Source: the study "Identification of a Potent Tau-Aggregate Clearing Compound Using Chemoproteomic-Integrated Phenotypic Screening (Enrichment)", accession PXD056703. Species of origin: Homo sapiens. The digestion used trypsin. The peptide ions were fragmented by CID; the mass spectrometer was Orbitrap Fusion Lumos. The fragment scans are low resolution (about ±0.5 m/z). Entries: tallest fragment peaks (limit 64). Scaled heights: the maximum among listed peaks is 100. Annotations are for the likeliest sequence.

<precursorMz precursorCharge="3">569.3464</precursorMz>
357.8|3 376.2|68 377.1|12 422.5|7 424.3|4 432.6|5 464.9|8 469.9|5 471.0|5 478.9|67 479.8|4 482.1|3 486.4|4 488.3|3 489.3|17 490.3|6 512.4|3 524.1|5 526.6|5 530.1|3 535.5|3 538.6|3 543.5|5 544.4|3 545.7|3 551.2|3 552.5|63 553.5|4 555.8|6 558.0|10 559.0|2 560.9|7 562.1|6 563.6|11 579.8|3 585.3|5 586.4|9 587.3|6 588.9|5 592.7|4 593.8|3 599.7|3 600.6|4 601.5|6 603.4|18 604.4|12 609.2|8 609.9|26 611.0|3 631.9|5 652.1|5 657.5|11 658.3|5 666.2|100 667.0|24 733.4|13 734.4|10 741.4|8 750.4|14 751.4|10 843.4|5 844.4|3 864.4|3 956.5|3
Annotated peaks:
ion	m/z
y1	376.2
y1 13C	377.1
b6(2+)	478.9
b2	486.4
y2	489.3
y2 13C	490.3
b7(2+)	552.5
prec-18(3+)	563.6
y3-17	586.4
y3	603.4
b8(2+)	609.2
b9(2+)	666.2
y4-17	733.4
y4	750.4
b5	843.4
b5 13C	844.4
b6	956.5
Candidate sequences:
* K[TMT6plex]QVEEIFNLK[TMT6plex] (prob. 0.80)
* [TMT6plex]-KQVEEIFNLK[TMT6plex] (prob. 0.15)
From protein: General transcription factor II-I (GTF2I, P78347)
Organism: Homo sapiens
Observed mass: 1705.017 Da